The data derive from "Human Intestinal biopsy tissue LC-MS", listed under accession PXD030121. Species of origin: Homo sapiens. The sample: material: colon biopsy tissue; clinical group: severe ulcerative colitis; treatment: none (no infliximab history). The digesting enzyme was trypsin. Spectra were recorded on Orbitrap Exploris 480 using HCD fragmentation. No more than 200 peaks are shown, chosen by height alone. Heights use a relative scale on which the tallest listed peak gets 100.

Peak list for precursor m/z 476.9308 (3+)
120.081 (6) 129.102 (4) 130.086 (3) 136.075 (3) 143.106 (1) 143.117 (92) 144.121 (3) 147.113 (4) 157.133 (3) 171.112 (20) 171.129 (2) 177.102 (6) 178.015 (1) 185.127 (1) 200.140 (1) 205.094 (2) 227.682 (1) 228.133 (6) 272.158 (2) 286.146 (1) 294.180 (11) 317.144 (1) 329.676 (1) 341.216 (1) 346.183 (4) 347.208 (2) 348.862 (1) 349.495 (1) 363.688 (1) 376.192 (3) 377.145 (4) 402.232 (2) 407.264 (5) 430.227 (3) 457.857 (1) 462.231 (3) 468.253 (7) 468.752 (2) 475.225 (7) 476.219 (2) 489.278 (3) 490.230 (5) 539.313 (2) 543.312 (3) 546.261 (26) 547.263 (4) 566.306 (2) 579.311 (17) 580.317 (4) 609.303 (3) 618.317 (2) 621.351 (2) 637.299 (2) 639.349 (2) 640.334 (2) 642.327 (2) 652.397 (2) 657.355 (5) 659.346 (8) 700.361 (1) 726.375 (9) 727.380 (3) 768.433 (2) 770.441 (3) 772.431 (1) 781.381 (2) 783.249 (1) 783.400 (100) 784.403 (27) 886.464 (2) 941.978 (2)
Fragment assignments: 346.183 -> y3, 475.225 -> y4, 546.261 -> y5, 659.346 -> y6, 772.431 -> y7, 886.464 -> y8, 317.144 -> b3, 430.227 -> b4, 543.312 -> b5, 657.355 -> b6, 770.441 -> b7, 639.349 -> b6-H2O, 640.334 -> b6-NH3, 402.232 -> a4, 547.263 -> y5 isotope
Peptide call: TTNLINLLAENGR 99%
Modifications: none | Formula: C60H105N19O21 | Precursor error: -1.9 ppm | Share of listed intensity explained: 16% | Cleavage: one end was not made by the enzyme | Order not shown by the fragments: T1-N3, N11-R13